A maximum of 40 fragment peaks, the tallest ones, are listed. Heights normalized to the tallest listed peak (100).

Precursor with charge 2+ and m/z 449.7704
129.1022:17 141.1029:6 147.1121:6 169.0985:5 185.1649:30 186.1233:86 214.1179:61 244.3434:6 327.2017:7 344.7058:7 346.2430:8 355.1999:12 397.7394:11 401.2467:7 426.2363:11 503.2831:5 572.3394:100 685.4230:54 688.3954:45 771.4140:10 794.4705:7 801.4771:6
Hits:
  NVIPEKAK: 0.95
Mods: none; Theoretical neutral mass: 897.5284 Da; Error: -2.4 ppm; Matched intensity: 69%; Bonds covered: 4 of 7; Observed mass: 897.526 Da
Fragment matches:
y1-H2O: 129.1022
y1: 147.1121
a2: 186.1233
b2: 214.1179
b3: 327.2017
y3: 346.2430
int PEKA: 426.2363
y5: 572.3394
y6: 685.4230

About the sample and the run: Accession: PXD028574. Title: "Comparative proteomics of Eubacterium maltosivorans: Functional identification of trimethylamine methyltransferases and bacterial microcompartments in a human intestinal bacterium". Sample origin: Eubacterium maltosivorans. The sample: material: cells; medium: basal medium with 2.5 g/L peptone and 2.5 g/L yeast extract; time: late exponential phase. Digestion was done with trypsin. Instrument = Orbitrap Exploris 480; fragmentation = HCD.